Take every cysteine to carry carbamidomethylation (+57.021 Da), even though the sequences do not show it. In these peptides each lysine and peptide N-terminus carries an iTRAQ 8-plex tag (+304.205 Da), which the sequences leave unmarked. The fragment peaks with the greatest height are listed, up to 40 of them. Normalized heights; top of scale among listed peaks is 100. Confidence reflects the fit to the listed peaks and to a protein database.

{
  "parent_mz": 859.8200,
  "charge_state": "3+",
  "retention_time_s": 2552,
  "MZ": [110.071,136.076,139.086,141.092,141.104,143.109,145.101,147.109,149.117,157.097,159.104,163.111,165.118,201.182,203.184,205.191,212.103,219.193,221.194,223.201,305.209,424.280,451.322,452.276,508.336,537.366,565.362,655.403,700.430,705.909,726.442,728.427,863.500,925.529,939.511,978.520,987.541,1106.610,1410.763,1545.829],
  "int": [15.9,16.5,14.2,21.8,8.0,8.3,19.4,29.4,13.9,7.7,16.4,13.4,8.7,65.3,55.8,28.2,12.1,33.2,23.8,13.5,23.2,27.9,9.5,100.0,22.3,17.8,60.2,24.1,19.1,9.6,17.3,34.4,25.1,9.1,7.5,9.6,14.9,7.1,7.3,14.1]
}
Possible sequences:
* FLYPNIDKDHAFGK	99%
Elemental formula: C100[13C]21H185N28[15N]3O30
Theoretical neutral mass: 2576.4519 Da
Mass error: -5.3 ppm
Precursor neutral mass: 2576.438 Da
Residues whose order the peaks leave open: P4-N5, I6-D7
Fragment matches: 110.071 (imm. H); 136.076 (imm. Y); 212.103 (internal PN); 305.209 (intact tag); 424.280 (a1); 451.322 (y1); 452.276 (b1); 508.336 (y2); 537.366 (a2); 565.362 (b2); 655.403 (y3); 700.430 (a3); 705.909 (y7^2+); 726.442 (y4); 728.427 (b3); 863.500 (y5); 925.529 (y11^2+); 939.511 (b5); 978.520 (y6)

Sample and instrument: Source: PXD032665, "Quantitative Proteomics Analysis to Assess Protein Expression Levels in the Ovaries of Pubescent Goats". Sample: Capra hircus. Conditions of this sample: strain: Anhui white goat; material: ovary; itraq mix: prepubertal and pubertal ovaries. Cleavage enzyme: trypsin. What were the spectra measured on? Q Exactive HF.